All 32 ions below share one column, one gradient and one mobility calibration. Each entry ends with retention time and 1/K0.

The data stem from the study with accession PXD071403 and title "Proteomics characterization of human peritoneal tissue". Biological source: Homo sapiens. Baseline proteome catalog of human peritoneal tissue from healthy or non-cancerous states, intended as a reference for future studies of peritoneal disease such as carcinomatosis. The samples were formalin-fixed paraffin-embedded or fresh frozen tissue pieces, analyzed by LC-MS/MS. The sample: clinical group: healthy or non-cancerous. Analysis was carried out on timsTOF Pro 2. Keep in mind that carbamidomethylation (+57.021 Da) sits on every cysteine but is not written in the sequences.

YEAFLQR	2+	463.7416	28.9	0.817
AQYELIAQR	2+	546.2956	27.8	0.874
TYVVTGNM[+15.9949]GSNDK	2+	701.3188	9.9	0.971
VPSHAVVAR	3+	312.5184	5.2	0.704
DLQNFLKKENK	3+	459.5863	27.5	0.741
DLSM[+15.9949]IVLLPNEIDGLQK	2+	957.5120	77.5	1.164
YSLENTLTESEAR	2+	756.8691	42.5	1.016
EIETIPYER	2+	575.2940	30.5	0.890
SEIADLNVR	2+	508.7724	29.7	0.858
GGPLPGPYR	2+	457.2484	22.4	0.800
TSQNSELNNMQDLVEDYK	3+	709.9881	62.8	0.854
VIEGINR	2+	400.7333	12.4	0.760
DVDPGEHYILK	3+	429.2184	28.5	0.768
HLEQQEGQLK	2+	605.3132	5.8	0.889
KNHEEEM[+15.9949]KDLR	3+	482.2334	2.1	0.767
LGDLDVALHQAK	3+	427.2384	31.8	0.777
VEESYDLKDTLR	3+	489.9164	31.0	0.821
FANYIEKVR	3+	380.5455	25.9	0.728
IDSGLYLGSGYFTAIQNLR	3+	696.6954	77.4	0.954
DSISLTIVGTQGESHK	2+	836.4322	38.3	1.147
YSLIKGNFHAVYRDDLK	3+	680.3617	35.5	0.933
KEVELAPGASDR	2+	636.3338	9.8	0.924
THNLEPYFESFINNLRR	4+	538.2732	71.0	0.829
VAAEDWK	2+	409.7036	14.0	0.728
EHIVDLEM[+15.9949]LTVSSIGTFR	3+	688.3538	70.9	0.970
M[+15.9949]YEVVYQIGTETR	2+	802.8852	43.9	1.029
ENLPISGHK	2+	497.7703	9.5	0.817
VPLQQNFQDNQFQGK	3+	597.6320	36.4	0.841
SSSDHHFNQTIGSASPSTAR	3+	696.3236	12.7	0.862
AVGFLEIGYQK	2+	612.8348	56.2	0.925
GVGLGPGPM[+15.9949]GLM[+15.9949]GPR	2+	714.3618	33.1	0.976
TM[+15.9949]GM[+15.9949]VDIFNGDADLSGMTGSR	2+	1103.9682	61.8	1.208